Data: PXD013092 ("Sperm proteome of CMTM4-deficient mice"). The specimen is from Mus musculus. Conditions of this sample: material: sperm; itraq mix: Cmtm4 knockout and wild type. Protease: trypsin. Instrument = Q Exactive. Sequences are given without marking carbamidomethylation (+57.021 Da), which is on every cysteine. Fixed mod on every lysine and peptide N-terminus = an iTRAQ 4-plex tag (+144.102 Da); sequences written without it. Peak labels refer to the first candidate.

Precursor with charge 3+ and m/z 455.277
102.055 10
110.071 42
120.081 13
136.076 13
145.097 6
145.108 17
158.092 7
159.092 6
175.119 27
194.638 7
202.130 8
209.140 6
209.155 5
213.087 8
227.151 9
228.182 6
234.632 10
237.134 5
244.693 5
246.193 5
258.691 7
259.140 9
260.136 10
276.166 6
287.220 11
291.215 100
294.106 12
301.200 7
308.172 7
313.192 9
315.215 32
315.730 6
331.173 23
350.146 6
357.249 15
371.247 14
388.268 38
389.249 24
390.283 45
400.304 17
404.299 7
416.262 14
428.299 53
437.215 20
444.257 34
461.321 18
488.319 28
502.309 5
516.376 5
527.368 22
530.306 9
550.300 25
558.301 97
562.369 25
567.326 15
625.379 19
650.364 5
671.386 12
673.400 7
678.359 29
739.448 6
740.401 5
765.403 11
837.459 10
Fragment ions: imm. H = 110.07, whole tag = 145.11, y1-NH3 = 158.09, y1 = 175.12, b1 = 202.13, y2-NH3 = 259.14, y2 = 276.17, a2 = 287.22, y5++ = 313.19, b2 = 315.22, int(PDH) = 350.15, y3 = 389.25, a3 = 400.30, b3 = 428.30, y4 = 488.32, b4 = 527.37, y5 = 625.38, b6 = 739.45, y6 = 740.40, y7 = 837.46
Ranking:
#1 GLLVPDHVITR - 0.99
Calculated mass: 1362.8105 Da
Intensity explained: 33%
From protein: Adenylate kinase 4, mitochondrial (Ak4, Q9WUR9)
Species: Mus musculus
Neutral mass: 1362.809 Da
Residues the ladder does not order: none